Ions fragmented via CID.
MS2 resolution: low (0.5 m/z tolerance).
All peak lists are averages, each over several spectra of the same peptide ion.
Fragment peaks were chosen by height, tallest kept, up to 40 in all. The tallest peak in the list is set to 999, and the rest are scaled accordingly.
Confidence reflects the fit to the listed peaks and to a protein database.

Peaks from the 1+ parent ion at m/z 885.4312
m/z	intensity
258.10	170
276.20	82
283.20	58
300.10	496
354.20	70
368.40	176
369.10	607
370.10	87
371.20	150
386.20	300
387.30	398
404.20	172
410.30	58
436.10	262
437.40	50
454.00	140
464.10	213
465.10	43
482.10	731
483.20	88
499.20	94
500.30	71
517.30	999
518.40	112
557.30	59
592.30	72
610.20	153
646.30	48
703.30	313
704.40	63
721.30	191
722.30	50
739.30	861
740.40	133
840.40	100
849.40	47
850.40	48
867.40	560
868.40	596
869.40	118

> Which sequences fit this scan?
Q[-17.0265]AGELQEK
Probability: 99%
Other candidates: none in contention

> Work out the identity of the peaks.
517.30: y4, 739.30: b7, 482.10: b5, 369.10: b4, 868.40: precursor-17, 867.40: precursor-18, 387.30: y3-17, 703.30: y6, 386.20: y3-18, 464.10: b5-18, 721.30: b7-18, 404.20: y3, 258.10: y2-18, 610.20: b6, 740.40: b7 M+1, 518.40: y4 M+1, 499.20: y4-18, 483.20: b5 M+1, 370.10: b4 M+1, 276.20: y2, 592.30: b6-18, 704.40: y6 M+1, 722.30: b7-18 M+1, 646.30: y5, 465.10: b5-18 M+1

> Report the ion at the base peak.
The signal at m/z 517.30 corresponds to y4, namely the last 4 residues (LQEK), charge 1+.

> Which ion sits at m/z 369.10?
The m/z 369.10 peak is b4, meaning the first 4 residues (QAGE), charge 1+.

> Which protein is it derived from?
Small ribosomal subunit protein uS5 (rpsE, P0A7W1), residues 7 to 14.

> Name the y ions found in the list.
y2, y3, y4, y5 and y6.